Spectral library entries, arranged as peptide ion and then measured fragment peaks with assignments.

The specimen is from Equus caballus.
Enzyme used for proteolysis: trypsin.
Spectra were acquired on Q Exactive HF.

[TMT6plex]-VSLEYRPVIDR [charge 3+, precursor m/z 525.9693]
110.072	102	?
112.087	218	immonium R-NH3
115.087	150	?
116.071	118	?
136.076	437	immonium Y
143.118	57	?
158.092	147	y1-NH3+
169.133	173	int PV-CO
173.128	114	int SL-CO
175.119	999	y1+
197.128	167	int PV
201.123	82	int SL
212.076	93	?
230.170	455	cleaved tag
248.180	150	?
273.119	86	y2-NH3+
301.243	117	a1+
303.145	225	?
320.171	64	int YR
329.238	176	b1+
369.716	57	y6-NH3++
403.230	133	y3+
416.270	341	b2+
425.239	59	int PVID
459.761	262	y7++
489.284	73	b6++
501.360	106	a3+
502.299	88	y4+
511.344	55	b3-H2O+
529.354	253	b3+
573.347	146	?
599.351	588	y5+
629.889	63	?
630.400	135	a4+
658.397	397	b4+
701.402	63	b10++
709.392	80	?
709.893	113	?
744.404	87	?
838.487	69	?
Probability: 99%

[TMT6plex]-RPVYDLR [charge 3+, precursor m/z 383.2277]
112.087	81	immonium R-NH3
115.087	82	?
116.071	57	?
119.049	50	?
136.076	705	immonium Y
156.113	72	?
158.092	130	y1-NH3+
169.133	100	int PV-CO
175.119	362	y1+
179.642	40	?
193.639	50	b1++
197.128	48	int PV
213.141	47	?
230.170	106	cleaved tag
247.196	55	?
248.180	82	?
269.189	67	?
271.176	118	y2-NH3+
277.702	109	?
279.097	61	int YD
288.203	999	y2+
330.234	51	?
341.249	51	?
344.249	99	?
358.228	186	?
359.234	188	?
369.244	361	?
373.231	58	b4++
387.255	55	?
394.753	154	?
403.230	89	y3+
430.745	542	b5++
459.276	96	?
475.218	47	int PVYD
487.271	237	?
537.371	82	?
565.366	139	b3-NH3+
566.293	104	y4+
703.358	42	?
762.417	56	y6+
Probability: 99%

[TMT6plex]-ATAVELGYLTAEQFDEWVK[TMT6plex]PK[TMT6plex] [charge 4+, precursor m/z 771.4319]
120.081	91	immonium F
136.076	999	immonium Y
159.092	116	immonium W
173.092	95	int TA
193.097	85	?
230.170	899	cleaved tag
240.098	95	?
287.191	85	?
376.275	302	y1+
407.747	85	?
415.796	162	y3++
433.297	198	?
436.257	143	?
465.331	111	y4++
473.292	282	b3+
473.328	711	y2+
504.333	98	?
558.370	145	y5++
572.360	347	b4+
602.334	261	?
619.376	214	?
622.891	199	y6++
680.404	109	y7++
701.402	892	b5+
753.939	186	y8++
755.389	93	?
759.388	90	?
762.895	113	?
765.392	440	?
788.398	111	?
814.487	238	b6+
815.462	125	?
830.585	145	y3+
855.929	121	?
871.508	878	b7+
1006.574	90	a8+
1034.571	233	b8+
1069.022	138	?
1078.031	128	?
1137.617	88	?
Probability: 99%

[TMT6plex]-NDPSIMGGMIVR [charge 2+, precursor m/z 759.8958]
116.071	36	?
142.097	41	?
158.092	59	y1-NH3+
175.119	294	y1+
188.160	52	?
230.170	308	cleaved tag
246.090	62	int MGG
248.180	59	?
257.160	59	y2-NH3+
274.187	36	y2+
280.165	35	?
316.218	74	a1+
344.212	187	b1+
376.275	33	?
387.255	120	?
458.238	44	?
459.239	805	b2+
543.333	60	?
598.301	46	?
625.315	37	b4-H2O+
632.353	65	y6+
643.324	86	b4+
674.299	39	?
728.414	51	a5+
751.389	38	p-NH3++
756.409	120	b5+
763.394	65	y7+
876.479	36	y8+
887.449	40	b6+
963.511	38	y9+
1001.491	176	b8+
1042.552	46	y10-H2O+
1043.542	42	y10-NH3+
1060.563	999	y10+
1104.538	53	a9+
1132.533	122	b9+
1175.591	33	y11+
1360.671	51	?
1361.671	106	?
1364.677	47	?
Probability: 99%

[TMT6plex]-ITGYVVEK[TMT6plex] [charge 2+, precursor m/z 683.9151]
110.072	207	?
136.076	72	immonium Y
158.092	35	?
173.149	55	?
175.119	149	?
176.159	51	?
186.153	43	?
188.159	92	?
230.170	999	cleaved tag
248.180	242	?
315.258	176	a1+
322.139	46	int TGY
343.254	170	b1+
376.275	317	y1+
401.270	37	?
444.302	82	b2+
473.328	114	a3+
501.322	88	b3+
505.318	129	y2+
569.313	42	?
574.303	83	?
604.386	128	y3+
636.391	107	a4+
664.386	181	b4+
673.399	47	?
687.388	41	?
698.356	84	?
703.455	60	y4+
758.422	33	?
763.455	137	b5+
769.390	44	?
802.441	38	?
862.523	71	b6+
870.439	38	?
923.539	59	y6+
991.567	33	b7+
1024.587	120	y7+
1208.710	59	?
1209.709	83	?
1212.716	48	?
Probability: 99%